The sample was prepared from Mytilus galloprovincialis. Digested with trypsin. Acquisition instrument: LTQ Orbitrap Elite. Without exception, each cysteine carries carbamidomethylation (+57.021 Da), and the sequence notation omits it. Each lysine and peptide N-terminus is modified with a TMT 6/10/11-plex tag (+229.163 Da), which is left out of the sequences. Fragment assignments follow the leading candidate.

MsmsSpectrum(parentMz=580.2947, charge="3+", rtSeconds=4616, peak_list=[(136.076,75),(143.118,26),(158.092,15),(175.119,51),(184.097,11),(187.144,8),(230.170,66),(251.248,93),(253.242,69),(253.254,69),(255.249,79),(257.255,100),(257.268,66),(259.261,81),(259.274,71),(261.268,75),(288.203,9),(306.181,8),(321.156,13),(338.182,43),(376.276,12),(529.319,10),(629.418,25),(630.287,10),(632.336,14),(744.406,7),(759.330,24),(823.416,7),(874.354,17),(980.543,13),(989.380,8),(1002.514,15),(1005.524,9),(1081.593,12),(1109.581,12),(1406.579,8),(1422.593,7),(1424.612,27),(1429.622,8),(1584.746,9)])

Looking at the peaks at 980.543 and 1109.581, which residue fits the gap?
Observed difference: 129.038. Matching residue: glutamate (E). Residue mass: 129.043.

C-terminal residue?
R, that is, arginine.

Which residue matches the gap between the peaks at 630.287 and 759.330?
The difference is 129.043, which corresponds to glutamate (E), residue mass 129.043.

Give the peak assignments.
Imm-Y at 136.076 | y1-NH3 at 158.092 | y1 at 175.119 | whole tag at 230.170 | y2-NH3 at 321.156 | y2 at 338.182 | y4 at 630.287 | y5 at 759.330 | y6 at 874.354 | b4 at 980.543 | y7 at 989.380 | a5 at 1081.593 | b5 at 1109.581

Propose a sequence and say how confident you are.
YKDDEYEYR
Conf.: almost certain
Alternative assignments: none

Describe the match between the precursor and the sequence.
The m/z calculates to 580.2945, so the error is +0.4 ppm.